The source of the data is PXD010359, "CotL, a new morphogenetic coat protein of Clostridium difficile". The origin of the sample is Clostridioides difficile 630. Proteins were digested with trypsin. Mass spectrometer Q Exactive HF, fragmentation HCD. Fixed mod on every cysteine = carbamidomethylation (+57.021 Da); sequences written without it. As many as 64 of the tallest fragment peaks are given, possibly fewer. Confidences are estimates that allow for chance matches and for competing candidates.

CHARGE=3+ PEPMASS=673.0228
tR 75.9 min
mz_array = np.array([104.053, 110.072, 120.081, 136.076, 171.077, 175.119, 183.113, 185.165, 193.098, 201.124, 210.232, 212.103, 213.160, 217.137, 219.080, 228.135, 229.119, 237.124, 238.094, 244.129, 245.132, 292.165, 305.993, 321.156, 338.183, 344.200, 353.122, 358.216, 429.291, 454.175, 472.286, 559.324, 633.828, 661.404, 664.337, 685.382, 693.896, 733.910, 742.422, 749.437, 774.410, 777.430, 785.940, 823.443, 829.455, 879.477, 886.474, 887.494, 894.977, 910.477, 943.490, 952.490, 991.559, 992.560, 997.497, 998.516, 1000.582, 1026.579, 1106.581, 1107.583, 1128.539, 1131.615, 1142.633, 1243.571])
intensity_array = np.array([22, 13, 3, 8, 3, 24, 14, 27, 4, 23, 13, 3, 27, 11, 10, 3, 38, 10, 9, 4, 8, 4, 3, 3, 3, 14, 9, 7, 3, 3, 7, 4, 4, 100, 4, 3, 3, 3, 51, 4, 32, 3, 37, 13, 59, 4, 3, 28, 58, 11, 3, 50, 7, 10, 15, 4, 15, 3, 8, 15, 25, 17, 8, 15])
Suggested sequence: IDMSSPNINLRDPIIYR
ID confidence: secure
Chemical formula: C88H145N25O27S; Theoretical neutral mass: 2016.0462 Da; Mass error: +0.2 ppm; Backbone bonds with an ion: 9 of 16; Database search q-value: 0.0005; From protein: Glutamine--tRNA ligase (glnS, Q188C8); Position in protein: 175-191; Observed mass: 2016.047 Da; Order not fixed by the main ion series: N7-D12, P13-I15
Labelled peaks:
104.053: immonium M
136.076: immonium Y
175.119: y1
201.124: a2
212.103: int. PN
219.080: int. MS
228.135: int. NI
229.119: b2
321.156: y2-NH3
338.183: y2
661.404: y5
685.382: y11-NH3^2
693.896: y11^2
733.910: y12-NH3^2
742.422: y12^2
777.430: y13-NH3^2
785.940: y13^2
829.455: y14^2
894.977: y15^2
943.490: y16-H2O^2
952.490: y16^2
1142.633: y9-NH3
Further peaks fit a co-eluting peptide: VIMLLTNSPSIR [z=2] - b2 213.160, b3 344.200, y4 472.286, y5 559.324, y7 774.410, y8 887.494, y9 1000.582, y10 1131.615